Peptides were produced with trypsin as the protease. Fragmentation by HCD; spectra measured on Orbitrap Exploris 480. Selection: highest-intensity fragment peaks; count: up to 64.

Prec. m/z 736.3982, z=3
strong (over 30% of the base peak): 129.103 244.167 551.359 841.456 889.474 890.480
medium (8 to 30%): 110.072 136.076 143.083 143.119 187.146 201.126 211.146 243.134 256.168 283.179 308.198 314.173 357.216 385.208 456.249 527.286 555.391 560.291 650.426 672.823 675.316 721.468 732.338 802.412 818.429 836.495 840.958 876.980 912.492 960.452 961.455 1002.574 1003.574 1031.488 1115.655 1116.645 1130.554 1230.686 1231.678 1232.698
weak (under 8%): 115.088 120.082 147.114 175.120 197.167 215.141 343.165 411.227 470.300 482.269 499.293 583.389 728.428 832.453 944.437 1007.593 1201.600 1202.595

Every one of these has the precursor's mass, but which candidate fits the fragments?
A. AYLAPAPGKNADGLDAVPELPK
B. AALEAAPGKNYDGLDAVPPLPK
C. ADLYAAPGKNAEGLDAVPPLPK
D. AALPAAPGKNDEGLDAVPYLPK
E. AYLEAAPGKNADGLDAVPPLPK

The answer is B. Match counts for b and y ions: 2 for A, 13 for B, 7 for C, 4 for D and 7 for E.

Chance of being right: 99%
Peak assignments:
a2 115.088
y1-18 129.103
imm(Y) 136.076
b2 143.083
y1 147.114
y2 244.167
b3 256.168
internal PGK 283.179
internal PPL 308.198
internal ALE 314.173
b4 385.208
b5 456.249
a6 499.293
b6 527.286
y5 551.359
internal PGKNY 560.291
y6 650.426
internal PGKNYD 675.316
y7 721.468
y16-17(2+) 832.453
y8 836.495
y16(2+) 840.958
b12 1201.600
b12 13C 1202.595
Likely also present: KIDLIATATAEGIR, charge 2, m/z 736.43; its peaks: y1 175.120, b3 357.216, b4 470.300, b5 583.389, y11 1115.655, y12 1230.686